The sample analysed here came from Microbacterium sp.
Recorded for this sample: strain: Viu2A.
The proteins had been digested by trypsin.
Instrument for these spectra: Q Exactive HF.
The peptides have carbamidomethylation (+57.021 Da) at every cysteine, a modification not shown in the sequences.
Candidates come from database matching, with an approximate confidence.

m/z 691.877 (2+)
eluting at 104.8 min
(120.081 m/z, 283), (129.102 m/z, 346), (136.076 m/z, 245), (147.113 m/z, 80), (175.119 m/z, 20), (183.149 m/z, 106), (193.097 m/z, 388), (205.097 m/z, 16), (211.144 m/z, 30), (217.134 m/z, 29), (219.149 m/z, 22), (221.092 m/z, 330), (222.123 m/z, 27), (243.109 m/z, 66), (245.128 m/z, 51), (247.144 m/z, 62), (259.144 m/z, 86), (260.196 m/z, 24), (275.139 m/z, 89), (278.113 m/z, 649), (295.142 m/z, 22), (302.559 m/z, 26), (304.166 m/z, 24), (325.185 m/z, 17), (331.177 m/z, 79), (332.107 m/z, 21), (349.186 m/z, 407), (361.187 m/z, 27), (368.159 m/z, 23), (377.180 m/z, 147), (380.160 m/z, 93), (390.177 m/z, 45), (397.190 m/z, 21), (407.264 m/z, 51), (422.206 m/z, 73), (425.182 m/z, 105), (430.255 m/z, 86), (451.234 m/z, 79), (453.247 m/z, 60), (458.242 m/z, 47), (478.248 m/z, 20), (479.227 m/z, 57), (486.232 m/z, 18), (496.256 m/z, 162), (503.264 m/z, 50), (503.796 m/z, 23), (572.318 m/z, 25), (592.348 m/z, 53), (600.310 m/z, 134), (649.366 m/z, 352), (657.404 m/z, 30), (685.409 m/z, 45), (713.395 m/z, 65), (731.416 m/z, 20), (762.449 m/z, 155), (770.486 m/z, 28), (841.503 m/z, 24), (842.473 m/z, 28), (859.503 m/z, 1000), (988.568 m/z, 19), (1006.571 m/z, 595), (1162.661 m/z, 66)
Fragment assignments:
859.503 → y8
278.113 → b3
1006.571 → y9
349.186 → a4
193.097 → a2
649.366 → y6
129.102 → y1-H2O
221.092 → b2
120.081 → imm(F)
136.076 → imm(Y)
762.449 → y7
377.180 → b4
600.310 → int(PIGGQF)
183.149 → int(PI-CO)
430.255 → y8²⁺
147.113 → y1
243.109 → int(GGQ)
1162.661 → y11
247.144 → int(VF)
453.247 → int(PIGGQ)
592.348 → y5
245.128 → int(FP)
407.264 → y3
390.177 → int(GGQF)
211.144 → int(PI)
217.134 → int(FP-CO)
842.473 → y8-NH3
304.166 → int(GVF)
260.196 → y2
219.149 → int(VF-CO)
325.185 → y6²⁺
Potential peptides:
  GYGVFPIGGQFLK, probability 0.99
Molecular formula: C68H99N15O16
Calculated monoisotopic mass: 1381.7394 Da
Bonds covered: 10 of 12
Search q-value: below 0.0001
Neutral mass: 1381.739 Da
Order not shown by the fragments: G1-Y2, G9-Q10